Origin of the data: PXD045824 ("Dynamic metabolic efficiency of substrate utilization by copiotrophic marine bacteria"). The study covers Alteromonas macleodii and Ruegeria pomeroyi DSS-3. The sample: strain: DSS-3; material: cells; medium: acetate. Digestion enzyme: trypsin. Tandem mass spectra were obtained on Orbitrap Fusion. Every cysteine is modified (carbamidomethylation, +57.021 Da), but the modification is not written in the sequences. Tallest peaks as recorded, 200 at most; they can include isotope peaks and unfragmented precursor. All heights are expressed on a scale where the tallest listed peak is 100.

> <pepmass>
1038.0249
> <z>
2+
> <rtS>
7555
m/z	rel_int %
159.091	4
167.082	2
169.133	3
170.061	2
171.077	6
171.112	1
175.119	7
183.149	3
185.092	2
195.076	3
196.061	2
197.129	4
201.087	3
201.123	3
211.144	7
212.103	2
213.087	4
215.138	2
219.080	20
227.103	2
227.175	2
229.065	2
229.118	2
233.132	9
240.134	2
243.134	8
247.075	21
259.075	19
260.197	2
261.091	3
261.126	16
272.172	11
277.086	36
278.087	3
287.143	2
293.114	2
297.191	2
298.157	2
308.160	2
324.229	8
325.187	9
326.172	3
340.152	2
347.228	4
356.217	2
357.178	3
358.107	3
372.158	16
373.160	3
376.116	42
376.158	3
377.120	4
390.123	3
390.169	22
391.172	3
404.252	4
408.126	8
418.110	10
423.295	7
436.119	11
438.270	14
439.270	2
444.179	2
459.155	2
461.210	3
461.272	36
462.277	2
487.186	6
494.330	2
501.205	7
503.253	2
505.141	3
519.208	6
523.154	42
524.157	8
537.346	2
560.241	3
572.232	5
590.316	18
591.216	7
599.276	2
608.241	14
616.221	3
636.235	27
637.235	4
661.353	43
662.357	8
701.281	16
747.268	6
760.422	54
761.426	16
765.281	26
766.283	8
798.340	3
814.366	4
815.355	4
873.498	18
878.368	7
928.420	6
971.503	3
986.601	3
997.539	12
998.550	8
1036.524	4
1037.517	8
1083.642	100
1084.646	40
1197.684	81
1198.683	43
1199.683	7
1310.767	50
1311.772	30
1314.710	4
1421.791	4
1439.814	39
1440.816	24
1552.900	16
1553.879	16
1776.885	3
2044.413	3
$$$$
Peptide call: DMEM[Oxidation]LEINPLIVAEGGSLK
Certainty: 99%
Modifications: oxidation on M4; Elemental formula: C89H151N21O31S2; Precursor mass error: +1.3 ppm; Matched intensity: 84%; Protein match: Succinate--CoA ligase [ADP-forming] subunit beta (sucC, Q5LXC4); Stretches of unproven order: D1-M2, L18-K19
Peak identities: 171.112 int VA; 183.149 int PL-CO; 201.087 int AE; 201.123 int SL; 211.144 int PL; 212.103 int NP; 215.138 int LE-CO; 219.080 a2; 227.175 int LI; 229.065 b2-H2O; 233.132 int M[Oxidation]L-CO; 243.134 int LE; 247.075 b2; 259.075 int EM[Oxidation]-H2O; 260.197 y2; 261.091 int ME; 261.126 int M[Oxidation]L; 277.086 int EM[Oxidation]; 278.087 int EM[Oxidation] isotope; 324.229 int PLI; 325.187 int INP; 347.228 y3; 356.217 int LEI; 357.178 int EIN; 358.107 b3-H2O; 372.158 int EM[Oxidation]L-H2O; 373.160 int EM[Oxidation]L-H2O isotope; 376.116 b3; 377.120 b3 isotope; 390.169 int EM[Oxidation]L; 391.172 int EM[Oxidation]L isotope; 404.252 y4; 408.126 int MEM[Oxidation]; 423.295 int PLIV; 438.270 int INPL; 439.270 int INPL isotope; 459.155 b4-CH4SO; 461.272 y5; 462.277 y5 isotope; 503.253 int M[Oxidation]LEI; 505.141 b4-H2O; 523.154 b4; 524.157 b4 isotope; 590.316 y6; 608.241 a5; 636.235 b5; 637.235 b5 isotope; 661.353 y7; 662.357 y7 isotope; 701.281 b6-CH4SO; 747.268 b6-H2O; 760.422 y8; 761.426 y8 isotope; 765.281 b6; 766.283 b6 isotope; 814.366 b7-CH4SO; 873.498 y9; 878.368 b7; 971.503 y18-H2O 2+; 986.601 y10; 1083.642 y11; 1084.646 y11 isotope; 1197.684 y12; 1198.683 y12 isotope; 1199.683 y12 2nd isotope; 1310.767 y13; 1311.772 y13 isotope; 1421.791 y14-H2O; 1439.814 y14; 1440.816 y14 isotope; 1552.900 y15